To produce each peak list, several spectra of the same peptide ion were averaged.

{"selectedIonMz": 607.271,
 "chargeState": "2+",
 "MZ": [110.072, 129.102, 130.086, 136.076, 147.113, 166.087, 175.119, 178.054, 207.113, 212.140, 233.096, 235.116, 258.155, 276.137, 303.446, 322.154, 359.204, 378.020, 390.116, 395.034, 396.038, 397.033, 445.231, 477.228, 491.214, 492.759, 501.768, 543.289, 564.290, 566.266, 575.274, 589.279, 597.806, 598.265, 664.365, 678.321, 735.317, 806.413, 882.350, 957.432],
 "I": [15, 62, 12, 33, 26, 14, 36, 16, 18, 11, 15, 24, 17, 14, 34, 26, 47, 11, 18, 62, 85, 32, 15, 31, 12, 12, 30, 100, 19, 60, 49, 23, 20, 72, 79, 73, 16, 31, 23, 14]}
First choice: EMM[Oxidation]KGFDSPR
Reliability: confident
Elemental formula: C50H80N14O17S2
Share of listed intensity explained: 30%
Annotation: y1 (175.119), a2 (233.096), y3 (359.204), b3-H2O (390.116), y8-CH4SO++ (445.231), y8++ (477.228), prec-CH4SO++ (575.274), prec-H2O++ (598.265), y6 (678.321), y7 (806.413)

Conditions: The sample under study is from Escherichia coli. How were the ions fragmented? By HCD.